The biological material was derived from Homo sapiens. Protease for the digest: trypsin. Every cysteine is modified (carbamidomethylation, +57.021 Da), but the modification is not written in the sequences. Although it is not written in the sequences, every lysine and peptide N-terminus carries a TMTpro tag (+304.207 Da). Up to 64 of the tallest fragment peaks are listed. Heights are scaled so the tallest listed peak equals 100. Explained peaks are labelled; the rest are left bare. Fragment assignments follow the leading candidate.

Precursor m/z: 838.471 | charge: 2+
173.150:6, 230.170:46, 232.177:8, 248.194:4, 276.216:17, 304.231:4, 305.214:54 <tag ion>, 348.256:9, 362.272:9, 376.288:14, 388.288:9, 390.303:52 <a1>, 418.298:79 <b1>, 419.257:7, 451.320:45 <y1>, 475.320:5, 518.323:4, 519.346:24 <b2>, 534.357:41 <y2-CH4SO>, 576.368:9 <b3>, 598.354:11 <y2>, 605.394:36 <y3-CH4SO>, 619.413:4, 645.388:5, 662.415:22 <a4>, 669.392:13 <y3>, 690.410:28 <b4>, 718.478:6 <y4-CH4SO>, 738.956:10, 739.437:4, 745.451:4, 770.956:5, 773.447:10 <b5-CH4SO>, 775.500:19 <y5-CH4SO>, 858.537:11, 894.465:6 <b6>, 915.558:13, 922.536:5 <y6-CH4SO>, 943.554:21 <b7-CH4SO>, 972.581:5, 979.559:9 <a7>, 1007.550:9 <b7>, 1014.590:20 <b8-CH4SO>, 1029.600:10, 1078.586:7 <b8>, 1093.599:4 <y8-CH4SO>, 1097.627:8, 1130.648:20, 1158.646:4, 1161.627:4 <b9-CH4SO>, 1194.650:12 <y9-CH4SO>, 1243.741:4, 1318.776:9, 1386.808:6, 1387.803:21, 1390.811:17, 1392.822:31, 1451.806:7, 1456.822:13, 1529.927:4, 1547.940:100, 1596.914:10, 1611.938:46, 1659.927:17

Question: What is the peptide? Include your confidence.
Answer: ITGNM[+15.9949]GLAM[+15.9949]K, 99%

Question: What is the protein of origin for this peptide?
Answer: Sterol carrier protein 2 (SCP2, P22307), residues 525 to 534.

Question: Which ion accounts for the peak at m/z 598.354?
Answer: The peak at m/z 598.354 is assigned to y2, which represents the last 2 residues (MK), charge 1+.

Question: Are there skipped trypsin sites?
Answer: None were missed.